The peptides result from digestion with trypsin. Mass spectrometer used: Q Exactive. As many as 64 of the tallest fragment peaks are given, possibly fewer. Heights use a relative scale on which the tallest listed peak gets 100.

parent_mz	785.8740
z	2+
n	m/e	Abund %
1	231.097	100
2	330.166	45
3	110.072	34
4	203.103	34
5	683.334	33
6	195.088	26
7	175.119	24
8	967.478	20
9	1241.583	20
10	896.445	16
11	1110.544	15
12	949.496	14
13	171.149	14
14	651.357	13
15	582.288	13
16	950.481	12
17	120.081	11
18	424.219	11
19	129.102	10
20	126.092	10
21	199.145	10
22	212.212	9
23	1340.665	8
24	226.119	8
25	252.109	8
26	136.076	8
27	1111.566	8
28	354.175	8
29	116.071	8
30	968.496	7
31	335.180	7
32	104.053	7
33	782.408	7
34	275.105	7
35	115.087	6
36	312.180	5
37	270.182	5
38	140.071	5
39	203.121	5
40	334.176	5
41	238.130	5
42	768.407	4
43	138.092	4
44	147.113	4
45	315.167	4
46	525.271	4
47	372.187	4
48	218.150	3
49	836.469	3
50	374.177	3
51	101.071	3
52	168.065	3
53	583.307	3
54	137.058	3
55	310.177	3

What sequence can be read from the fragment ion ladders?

The neutral mass is 1569.733 Da for the 2+ precursor at m/z 785.8740.

From a start of water plus a proton (19.018), the y ions read from the C-terminal end:
y1 147.113: +128.095 = K
y2 310.177: +163.064 = Y
y ion 424.219: +114.042 = possibly N, or G + G
y ion 525.271: +101.052 = T
y ion 582.288: +57.017 = G
y ion 683.334: +101.046 = T
y ion 782.408: +99.074 = V
y ion 896.445: +114.037 = N
y ion 967.478: +71.033 = A
y ion 1110.544: +143.066 = E(+14.02)
y ion 1241.583: +131.039 = M
y ion 1340.665: +99.082 = V
From the end of the y ladder to the whole peptide (MH+): 230.08 = a mass that would fit E + T

b series, reading in from the N-terminus, initial value a proton (1.007):
b2 231.097: +230.090 = a mass that would fit E + T, or M + V
b3 330.166: +99.069 = V

Together the steps give [gap 230.090]VME[+14.0157]ANVTGT[gap 114.042]YK, with each open stretch written as its mass.

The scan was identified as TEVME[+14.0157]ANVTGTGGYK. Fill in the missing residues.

TE weighs 230.090, for the gap of 230.090.
GG weighs 114.043, for the gap of 114.042.
Whole peptide: calculated 1569.734 Da, measured 1569.733.

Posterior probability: 0.90
Interpreted peaks:
104.05 → immonium M
129.10 → y1-H2O
136.08 → immonium Y
147.11 → y1
203.10 → a2
231.10 → b2
275.11 → int(ME[+14.0157])
310.18 → y2
315.17 → int(NVT)
330.17 → b3
372.19 → int(NVTG)
374.18 → int(VME[+14.0157])
424.22 → y4
525.27 → y5
582.29 → y6
683.33 → y7
782.41 → y8
896.45 → y9
967.48 → y10
1110.54 → y11
1241.58 → y12
1340.67 → y13